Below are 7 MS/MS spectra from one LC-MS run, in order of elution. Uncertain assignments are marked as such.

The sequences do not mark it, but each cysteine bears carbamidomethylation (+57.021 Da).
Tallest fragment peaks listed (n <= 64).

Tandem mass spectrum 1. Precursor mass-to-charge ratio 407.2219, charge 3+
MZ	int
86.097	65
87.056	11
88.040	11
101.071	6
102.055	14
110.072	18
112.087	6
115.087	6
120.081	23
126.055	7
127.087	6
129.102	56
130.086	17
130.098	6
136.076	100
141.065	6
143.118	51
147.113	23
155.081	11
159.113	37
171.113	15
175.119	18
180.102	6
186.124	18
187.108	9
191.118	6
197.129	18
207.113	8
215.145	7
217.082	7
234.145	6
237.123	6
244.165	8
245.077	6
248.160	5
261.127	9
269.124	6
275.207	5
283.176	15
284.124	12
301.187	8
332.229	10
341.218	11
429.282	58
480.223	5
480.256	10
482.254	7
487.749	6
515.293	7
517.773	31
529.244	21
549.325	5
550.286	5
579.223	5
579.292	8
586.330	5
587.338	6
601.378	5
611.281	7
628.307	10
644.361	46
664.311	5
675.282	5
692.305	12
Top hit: IM(+15.99)GPNYVPGKK (secure)
Explained intensity: 47%
Cleavages seen: 7 of 10
Explained peaks: {"Imm-L/I": 86.10, "Imm-N": 87.06, "y1-H2O": 129.10, "y1-NH3": 130.09, "Imm-Y": 136.08, "y1": 147.11, "b2-CH4SO": 197.13, "y4²⁺": 215.15, "b2": 261.13, "GPN internal": 269.12, "y2": 275.21, "PGK internal": 283.18, "y3": 332.23, "y4": 429.28, "b5": 529.24, "b6-CH4SO": 628.31, "a6": 664.31, "b6-NH3": 675.28, "b6": 692.31}

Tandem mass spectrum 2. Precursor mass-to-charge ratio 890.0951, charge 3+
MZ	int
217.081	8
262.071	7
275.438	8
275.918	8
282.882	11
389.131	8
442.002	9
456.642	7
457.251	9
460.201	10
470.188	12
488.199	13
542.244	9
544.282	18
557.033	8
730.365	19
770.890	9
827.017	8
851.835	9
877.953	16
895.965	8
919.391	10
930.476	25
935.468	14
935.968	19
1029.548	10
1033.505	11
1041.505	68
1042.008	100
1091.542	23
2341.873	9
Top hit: SEDGVVPDDLTPEEQQELENIRR (probable)
Explained intensity: 57%
Cleavages seen: 7 of 22
Protein match: Cytohesin 1a (CYTH1, A0A671YRR8)
Species: Sparus aurata
Explained peaks: {"b2": 217.08, "b4": 389.13, "a5": 460.20, "b5-H2O": 470.19, "b5": 488.20, "PDDLT internal": 542.24, "y12²⁺": 770.89, "y14²⁺": 877.95, "y15²⁺": 935.47, "y15²⁺ isotope": 935.97, "y17²⁺": 1041.51, "y17²⁺ isotope": 1042.01}

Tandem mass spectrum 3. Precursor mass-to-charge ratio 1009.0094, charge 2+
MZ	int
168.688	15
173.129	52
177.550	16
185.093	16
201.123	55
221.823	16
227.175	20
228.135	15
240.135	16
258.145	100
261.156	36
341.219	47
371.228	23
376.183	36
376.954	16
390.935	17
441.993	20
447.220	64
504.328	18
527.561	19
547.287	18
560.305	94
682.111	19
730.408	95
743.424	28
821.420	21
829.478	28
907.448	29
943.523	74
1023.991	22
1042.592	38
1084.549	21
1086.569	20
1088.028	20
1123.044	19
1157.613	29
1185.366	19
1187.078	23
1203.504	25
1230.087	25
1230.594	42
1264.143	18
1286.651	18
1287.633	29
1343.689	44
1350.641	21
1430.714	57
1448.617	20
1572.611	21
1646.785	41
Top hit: SLGLSESGEDVNVGILADGGK (secure)
Explained intensity: 58%
Cleavages seen: 15 of 20
Protein match: Protein disulfide-isomerase A4 (PDIA4, A0A671WKI0)
Species: Sparus aurata
Explained peaks: {"a2": 173.13, "b2": 201.12, "IL internal": 227.18, "b3-H2O": 240.14, "b3": 258.15, "y3": 261.16, "b4": 371.23, "y4": 376.18, "y5": 447.22, "y6": 560.31, "y8": 730.41, "y9": 829.48, "y10": 943.52, "y11": 1042.59, "y12": 1157.61, "y13": 1286.65, "y14": 1343.69, "y15": 1430.71, "y17": 1646.79}

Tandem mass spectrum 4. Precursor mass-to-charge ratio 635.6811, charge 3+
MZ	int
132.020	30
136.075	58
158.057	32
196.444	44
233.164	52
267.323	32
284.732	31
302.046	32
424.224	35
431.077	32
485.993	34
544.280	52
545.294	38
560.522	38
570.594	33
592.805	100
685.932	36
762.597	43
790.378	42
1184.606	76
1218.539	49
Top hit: LFYLALPPTVYHDVTR (probable)
Explained intensity: 45%
Cleavages seen: 4 of 15
Protein match: Glucose-6-phosphate 1-dehydrogenase (G6PD, A0A671W2T6)
Species: Sparus aurata
Explained peaks: {"Imm-Y": 136.08, "a2": 233.16, "b3": 424.22, "y9²⁺": 544.28, "y10²⁺": 592.81, "y6": 790.38, "y10": 1184.61}

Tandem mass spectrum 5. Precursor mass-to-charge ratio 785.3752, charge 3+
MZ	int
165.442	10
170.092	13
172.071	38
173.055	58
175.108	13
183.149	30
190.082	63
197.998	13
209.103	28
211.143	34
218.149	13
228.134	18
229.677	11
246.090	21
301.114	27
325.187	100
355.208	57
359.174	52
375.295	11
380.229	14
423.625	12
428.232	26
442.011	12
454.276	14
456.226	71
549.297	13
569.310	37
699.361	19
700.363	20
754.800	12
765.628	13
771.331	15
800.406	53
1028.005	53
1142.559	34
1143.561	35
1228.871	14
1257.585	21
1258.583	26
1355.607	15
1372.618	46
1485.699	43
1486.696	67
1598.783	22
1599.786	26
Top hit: DGQPLNMILDDGGDLTNMVHAK (secure)
Explained intensity: 61%
Cleavages seen: 12 of 21
Protein match: adenosylhomocysteinase (AHCY, A0A671US62)
Species: Sparus aurata
Explained peaks: {"b2": 173.06, "y2": 218.15, "b3": 301.11, "PLN internal": 325.19, "y3": 355.21, "LNM internal": 359.17, "y4": 454.28, "PLNM internal": 456.23, "PLNMI internal": 569.31, "y6": 699.36, "y7": 800.41, "y11": 1142.56, "y11 isotope": 1143.56, "y12": 1257.59, "y12 isotope": 1258.58, "y13": 1372.62, "y14": 1485.70, "y14 isotope": 1486.70, "y15": 1598.78, "y15 isotope": 1599.79}

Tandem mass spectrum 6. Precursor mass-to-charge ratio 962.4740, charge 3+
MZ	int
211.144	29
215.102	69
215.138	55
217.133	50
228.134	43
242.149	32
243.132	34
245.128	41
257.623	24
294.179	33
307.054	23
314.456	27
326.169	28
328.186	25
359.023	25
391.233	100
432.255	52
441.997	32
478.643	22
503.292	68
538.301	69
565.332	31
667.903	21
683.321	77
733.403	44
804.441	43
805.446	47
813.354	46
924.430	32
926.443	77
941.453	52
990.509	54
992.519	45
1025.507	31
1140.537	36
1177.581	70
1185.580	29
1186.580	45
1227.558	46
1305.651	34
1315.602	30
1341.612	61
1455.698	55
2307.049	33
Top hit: ELLNIDNEPFFVLNSDVICDFPFK (secure)
Explained intensity: 41%
Cleavages seen: 12 of 23
Protein match: mannose-1-phosphate guanylyltransferase (GMPPB, A0A671XWE4)
Species: Sparus aurata
Explained peaks: {"a2": 215.14, "b2": 243.13, "y2": 294.18, "DVI internal": 328.19, "y3": 391.23, "y4": 538.30, "b5-H2O": 565.33, "y6": 813.35, "b8-NH3": 924.43, "y7": 926.44, "b8": 941.45, "y8": 1025.51, "y9": 1140.54, "b10": 1185.58, "y10": 1227.56, "b11-NH3": 1315.60, "y11": 1341.61}

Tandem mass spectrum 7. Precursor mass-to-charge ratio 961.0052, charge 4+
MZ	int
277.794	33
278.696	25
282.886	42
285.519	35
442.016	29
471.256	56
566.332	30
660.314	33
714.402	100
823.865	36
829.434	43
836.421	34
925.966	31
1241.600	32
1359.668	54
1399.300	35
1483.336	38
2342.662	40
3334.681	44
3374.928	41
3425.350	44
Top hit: SLGNVIDPLDVITGISLEGLYAQLTDSNLDPIEVEK (uncertain)
Explained peaks: {"b5": 471.26, "b6-H2O": 566.33, "y6": 714.40, "y7": 829.43, "y15²⁺": 836.42, "y11-NH3": 1241.60, "y12": 1359.67}

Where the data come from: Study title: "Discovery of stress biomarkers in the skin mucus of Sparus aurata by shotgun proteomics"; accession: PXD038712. The biological material was derived from Sparus aurata. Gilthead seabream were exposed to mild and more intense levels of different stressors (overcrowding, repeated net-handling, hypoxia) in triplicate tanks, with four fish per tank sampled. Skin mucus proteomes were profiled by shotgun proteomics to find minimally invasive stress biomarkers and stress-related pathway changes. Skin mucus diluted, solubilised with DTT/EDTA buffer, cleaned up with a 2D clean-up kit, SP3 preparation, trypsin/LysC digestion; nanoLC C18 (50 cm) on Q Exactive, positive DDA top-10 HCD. Sample conditions: material: skin mucus; treatment: hypoxia. Proteolysis: trypsin. Measured on Q Exactive.